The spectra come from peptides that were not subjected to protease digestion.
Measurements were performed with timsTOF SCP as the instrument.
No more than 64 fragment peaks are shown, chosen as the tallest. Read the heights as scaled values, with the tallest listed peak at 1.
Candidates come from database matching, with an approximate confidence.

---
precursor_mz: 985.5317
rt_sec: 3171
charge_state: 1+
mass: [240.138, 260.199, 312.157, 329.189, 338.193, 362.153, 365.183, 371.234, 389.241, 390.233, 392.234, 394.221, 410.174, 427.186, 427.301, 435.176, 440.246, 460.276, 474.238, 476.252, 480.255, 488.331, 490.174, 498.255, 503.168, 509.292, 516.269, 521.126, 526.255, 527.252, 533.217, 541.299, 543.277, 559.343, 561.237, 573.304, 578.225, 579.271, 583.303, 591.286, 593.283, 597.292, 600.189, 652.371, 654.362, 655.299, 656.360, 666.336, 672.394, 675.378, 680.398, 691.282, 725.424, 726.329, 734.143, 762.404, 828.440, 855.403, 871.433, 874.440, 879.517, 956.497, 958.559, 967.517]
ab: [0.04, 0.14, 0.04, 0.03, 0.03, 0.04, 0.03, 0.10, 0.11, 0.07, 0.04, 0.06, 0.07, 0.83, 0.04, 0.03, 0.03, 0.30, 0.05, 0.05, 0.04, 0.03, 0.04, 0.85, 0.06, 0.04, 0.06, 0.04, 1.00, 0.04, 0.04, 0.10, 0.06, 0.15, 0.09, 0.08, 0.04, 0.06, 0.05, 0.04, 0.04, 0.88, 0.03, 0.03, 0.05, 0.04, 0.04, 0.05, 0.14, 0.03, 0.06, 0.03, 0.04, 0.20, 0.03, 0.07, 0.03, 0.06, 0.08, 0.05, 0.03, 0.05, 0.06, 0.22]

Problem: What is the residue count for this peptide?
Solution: It contains 9 residues.

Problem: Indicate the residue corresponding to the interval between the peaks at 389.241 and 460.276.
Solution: The two peaks differ by 71.035; this matches alanine (A), residue mass 71.037.

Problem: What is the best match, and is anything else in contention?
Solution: {"(-17.03)-QLSDVAEKL": "99%"}

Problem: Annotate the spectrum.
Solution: 526.255 [b5], 597.292 [b6], 498.255 [a5], 427.186 [b4], 460.276 [y4], 967.517 [precursor-H2O], 726.329 [b7], 559.343 [y5], 260.199 [y2], 389.241 [y3], 371.234 [y3-H2O], 579.271 [b6-H2O], 312.157 [b3], 656.360 [y6-H2O], 527.252 [b5 iso1], 329.189 [AEK internal]